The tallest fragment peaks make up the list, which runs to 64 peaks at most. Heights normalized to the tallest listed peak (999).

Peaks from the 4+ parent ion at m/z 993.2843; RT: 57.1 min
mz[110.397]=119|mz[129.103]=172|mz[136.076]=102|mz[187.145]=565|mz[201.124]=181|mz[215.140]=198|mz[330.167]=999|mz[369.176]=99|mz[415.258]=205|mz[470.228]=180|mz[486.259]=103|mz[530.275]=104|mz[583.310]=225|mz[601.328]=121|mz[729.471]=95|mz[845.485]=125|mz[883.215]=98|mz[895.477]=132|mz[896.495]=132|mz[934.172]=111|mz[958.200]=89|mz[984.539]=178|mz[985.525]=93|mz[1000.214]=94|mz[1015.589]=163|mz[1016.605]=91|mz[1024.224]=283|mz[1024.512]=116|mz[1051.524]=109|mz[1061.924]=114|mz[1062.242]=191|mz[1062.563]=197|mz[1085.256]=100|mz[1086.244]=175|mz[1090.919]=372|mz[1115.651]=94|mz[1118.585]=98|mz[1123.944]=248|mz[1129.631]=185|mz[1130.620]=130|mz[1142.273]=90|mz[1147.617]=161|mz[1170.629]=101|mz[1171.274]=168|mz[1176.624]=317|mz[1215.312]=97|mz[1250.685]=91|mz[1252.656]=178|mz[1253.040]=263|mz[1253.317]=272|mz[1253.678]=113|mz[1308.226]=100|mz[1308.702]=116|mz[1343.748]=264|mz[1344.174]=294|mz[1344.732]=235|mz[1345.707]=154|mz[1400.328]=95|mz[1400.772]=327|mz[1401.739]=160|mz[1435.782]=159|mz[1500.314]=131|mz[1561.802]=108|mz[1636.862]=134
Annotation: y7 (729.471), y11 (1115.651), y13 +DD (1345.707), y15 +SE (1561.802), y23++ (1250.685), y24++ +D (1308.226), y27++ +AIA (1435.782), y28+++ +Q (1000.214), y30+++ +NA (1061.924), y31+++ +S (1090.919), y32+++ +V (1123.944), y33+++ +A (1147.617), y34+++ +S (1176.624), y36+++ +DI (1252.656), b2 +TL (215.140), b3 +D (330.167), b5 +IS (530.275), b6 +A (601.328), b29+++ (1024.512), y1-H2O (129.103), b6-H2O (583.310), a2 (187.145), EVEK internal (486.259)
Candidates:
1. TLDISAVSNAQAIADEVEKILKVSEDDDTAVKIINGGK 0.90
Molecular formula: C170H289N45O63
Monoisotopic mass: 3969.0794 Da
Mass error: +7.2 ppm
Cleavages seen: 16 of 37
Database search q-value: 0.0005
Protein match: Methyl-coenzyme M reductase subunit beta (mcrB, Q6LWZ9)
Residues: 73-110
Organism: Methanococcus maripaludis
Observed mass: 3969.108 Da
Residues whose order the peaks leave open: T1-L2, N9-A10, A12-A14, E16-V23, S24-E25, D28-T29, A30-V31, K32-K38

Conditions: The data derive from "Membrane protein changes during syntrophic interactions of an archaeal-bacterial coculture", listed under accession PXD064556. Organisms in this study: Nitratidesulfovibrio vulgaris str. Hildenborough and Methanococcus maripaludis S2. Conditions of this sample: treatment: monoculture; material: whole cells; medium: CCMA medium, anaerobic, 37 °C; time: stationary phase. Enzyme: trypsin. Which instrument and fragmentation? Orbitrap Exploris 480 and HCD.